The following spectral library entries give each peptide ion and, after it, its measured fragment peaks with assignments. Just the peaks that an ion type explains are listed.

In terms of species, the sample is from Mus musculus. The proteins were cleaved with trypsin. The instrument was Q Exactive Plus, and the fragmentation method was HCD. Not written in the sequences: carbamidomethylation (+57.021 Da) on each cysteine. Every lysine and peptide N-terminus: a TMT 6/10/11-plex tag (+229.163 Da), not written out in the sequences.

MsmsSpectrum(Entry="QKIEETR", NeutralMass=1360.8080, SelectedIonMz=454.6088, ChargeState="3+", mz=[101.071, 102.055, 112.087, 158.092, 175.118, 230.169, 259.140, 276.166, 358.227, 358.246, 405.208, 414.787, 479.309, 543.830], intensity=[0.115, 0.090, 0.102, 0.151, 0.552, 1.000, 0.063, 0.576, 0.058, 0.095, 0.048, 0.098, 0.237, 0.222], ann=["immonium Q", "immonium E", "immonium R-NH3", "y1-NH3+", "y1+", "cleaved tag", "y2-NH3+", "y2+", "b1+", "b2++", "y3+", "b3++", "b4++", "b5++"])
Assignment confidence: very high, 99%